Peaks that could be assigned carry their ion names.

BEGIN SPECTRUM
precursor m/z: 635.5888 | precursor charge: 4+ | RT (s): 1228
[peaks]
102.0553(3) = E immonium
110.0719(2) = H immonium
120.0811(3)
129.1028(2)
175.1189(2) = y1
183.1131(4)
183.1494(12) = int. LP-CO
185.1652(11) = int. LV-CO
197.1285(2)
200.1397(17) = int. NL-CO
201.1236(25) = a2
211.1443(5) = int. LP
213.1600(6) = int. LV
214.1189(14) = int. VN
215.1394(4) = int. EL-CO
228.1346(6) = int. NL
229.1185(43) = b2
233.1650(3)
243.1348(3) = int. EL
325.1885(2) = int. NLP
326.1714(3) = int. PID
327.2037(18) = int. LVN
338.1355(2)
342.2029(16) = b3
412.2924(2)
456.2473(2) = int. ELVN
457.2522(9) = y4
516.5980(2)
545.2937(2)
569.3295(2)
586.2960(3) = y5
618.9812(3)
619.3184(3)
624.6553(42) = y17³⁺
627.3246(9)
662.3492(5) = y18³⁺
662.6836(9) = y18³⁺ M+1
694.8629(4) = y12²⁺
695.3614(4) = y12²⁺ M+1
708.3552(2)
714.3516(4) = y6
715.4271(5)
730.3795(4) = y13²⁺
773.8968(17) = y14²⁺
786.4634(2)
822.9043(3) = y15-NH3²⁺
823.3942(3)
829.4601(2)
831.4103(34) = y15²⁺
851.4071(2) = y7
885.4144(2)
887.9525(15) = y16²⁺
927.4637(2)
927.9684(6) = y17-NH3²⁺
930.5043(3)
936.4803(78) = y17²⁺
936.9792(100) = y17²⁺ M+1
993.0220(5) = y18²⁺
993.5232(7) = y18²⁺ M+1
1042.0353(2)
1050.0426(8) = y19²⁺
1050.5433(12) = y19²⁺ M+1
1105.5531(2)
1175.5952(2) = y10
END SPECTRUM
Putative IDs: {"VELVNLPIDSAGRPNIHQEPQGR": "99%"}
Formula: C109H179N35O35
Calculated mass: 2538.3303 Da
Mass error: -1.6 ppm
Protein match: Outer membrane lipoprotein Slp, putative (VC_1987, Q9KQL1)
Species: Vibrio cholerae
Neutral mass: 2538.326 Da

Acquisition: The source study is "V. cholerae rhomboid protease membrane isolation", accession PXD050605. Sample from Vibrio cholerae O1 biovar El Tor str. N16961. Recorded for this sample: strain: N16961; material: membrane fraction; fraction: gel band 10. Digestion was done with trypsin. Note that the instrument was Orbitrap Fusion Lumos.